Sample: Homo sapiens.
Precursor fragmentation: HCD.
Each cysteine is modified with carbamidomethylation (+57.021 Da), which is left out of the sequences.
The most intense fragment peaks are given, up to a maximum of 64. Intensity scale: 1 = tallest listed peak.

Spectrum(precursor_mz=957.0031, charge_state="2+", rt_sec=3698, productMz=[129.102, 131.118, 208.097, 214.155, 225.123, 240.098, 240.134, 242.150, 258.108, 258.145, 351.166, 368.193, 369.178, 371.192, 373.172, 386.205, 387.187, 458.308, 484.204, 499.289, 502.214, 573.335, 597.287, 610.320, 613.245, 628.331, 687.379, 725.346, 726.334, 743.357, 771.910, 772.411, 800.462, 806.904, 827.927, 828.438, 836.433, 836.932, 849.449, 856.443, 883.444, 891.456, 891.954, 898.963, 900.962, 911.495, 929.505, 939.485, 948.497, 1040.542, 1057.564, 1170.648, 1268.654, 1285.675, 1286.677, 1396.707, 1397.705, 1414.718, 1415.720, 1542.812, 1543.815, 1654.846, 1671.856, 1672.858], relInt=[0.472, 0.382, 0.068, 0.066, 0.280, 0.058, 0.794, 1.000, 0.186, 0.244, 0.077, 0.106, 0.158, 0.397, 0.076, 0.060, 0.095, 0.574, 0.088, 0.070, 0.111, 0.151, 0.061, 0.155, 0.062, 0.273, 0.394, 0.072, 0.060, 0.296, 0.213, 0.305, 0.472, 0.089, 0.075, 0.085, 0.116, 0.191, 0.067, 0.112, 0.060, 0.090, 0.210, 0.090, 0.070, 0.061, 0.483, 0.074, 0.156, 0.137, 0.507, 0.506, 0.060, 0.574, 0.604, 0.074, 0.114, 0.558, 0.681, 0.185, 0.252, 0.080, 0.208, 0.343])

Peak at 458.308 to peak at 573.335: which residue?
Taking the difference yields 115.027, in agreement with aspartate (D), residue mass 115.027.

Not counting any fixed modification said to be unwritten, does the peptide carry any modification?
No modifications to list.

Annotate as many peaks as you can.
y4 458.31; y5 +D 573.34; y6 +N 687.38; y7 +L 800.46; y8 +E 929.51; y9 +Q 1057.56; y10 +L 1170.65; y11 +D 1285.68; y12 +E 1414.72; y13 +K 1542.81; y13++ 771.91; y14 +E 1671.86; y14++ 836.43; b2 +LQ 242.15; b3 +E 371.19; b4 +K 499.29; b5 +E 628.33; b6 +D 743.36; b7 +L 856.44; y8-H2O 911.50; y9-NH3 1040.54; y11-NH3 1268.65; y12-H2O 1396.71; y15-H2O++ 891.46; y15-NH3++ 891.95; b2-NH3 225.12; b5-H2O 610.32; b6-H2O 725.35; b6-NH3 726.33; a2 214.16; precursor-NH3++ 948.50; internal QE-H2O 240.10; internal EK-H2O 240.13; internal QE 258.11; internal EK 258.15; internal QEK-H2O 368.19; internal EKE-H2O 369.18; internal KED 373.17; internal QEK 386.21; internal EKE 387.19; internal EKED 502.21; y13++ isotope 772.41; y14++ isotope 836.93; y11 isotope 1286.68; y12-H2O isotope 1397.71; y12 isotope 1415.72; y13 isotope 1543.82; y14 isotope 1672.86

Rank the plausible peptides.
LQEKEDLQELNDRLAV
Estimated confidence: 0.99

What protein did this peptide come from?
Prelamin-A/C (LMNA, P02545), residues 29 to 44.

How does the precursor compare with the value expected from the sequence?
m/z (calc) = 957.0024; error = +0.8 ppm.

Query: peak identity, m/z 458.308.
m/z 458.308 is y4: the last 4 residues (RLAV), charge 1+.